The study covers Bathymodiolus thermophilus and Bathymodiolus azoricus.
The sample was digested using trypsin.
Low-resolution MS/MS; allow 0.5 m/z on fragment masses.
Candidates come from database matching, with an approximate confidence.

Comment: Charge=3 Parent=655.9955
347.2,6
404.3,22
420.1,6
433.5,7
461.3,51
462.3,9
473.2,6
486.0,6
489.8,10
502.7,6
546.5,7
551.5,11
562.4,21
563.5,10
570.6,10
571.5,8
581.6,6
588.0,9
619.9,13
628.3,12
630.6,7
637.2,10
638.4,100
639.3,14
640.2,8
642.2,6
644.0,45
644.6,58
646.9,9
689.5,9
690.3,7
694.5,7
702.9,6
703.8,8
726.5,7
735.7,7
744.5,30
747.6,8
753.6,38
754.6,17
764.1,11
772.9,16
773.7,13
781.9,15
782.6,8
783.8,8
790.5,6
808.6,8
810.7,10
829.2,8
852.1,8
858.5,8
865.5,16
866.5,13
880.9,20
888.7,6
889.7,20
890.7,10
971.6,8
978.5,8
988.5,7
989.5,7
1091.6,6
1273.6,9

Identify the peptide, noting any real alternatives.
STTLANTWIIGDMTGGTAR (confidence 99%)

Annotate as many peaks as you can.
461.3 is y5 | 753.6 is b14²⁺ | 744.5 is b14-H2O²⁺ | 404.3 is y4 | 562.4 is y6 | 889.7 is y17²⁺ | 865.5 is y9 | 781.9 is b15²⁺ | 551.5 is b10²⁺ | 563.5 is y6 iso1 | 489.8 is y10²⁺ | 810.7 is b16²⁺ | 689.5 is b7 | 462.3 is y5 iso1 | 1273.6 is b12 | 808.6 is y8 | 852.1 is b17-H2O²⁺ | 858.5 is b8-NH3 | 971.6 is b9-NH3 | 978.5 is y10 | 988.5 is b9 | 433.5 is y9²⁺ | 546.5 is y11²⁺ | 1091.6 is y11 | 486.0 is b9-H2O²⁺ | 702.9 is b13²⁺ | 790.5 is y8-H2O

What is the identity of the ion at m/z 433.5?
The peak at m/z 433.5 comes from y9²⁺, that is, the last 9 residues (GDMTGGTAR), charge 2+.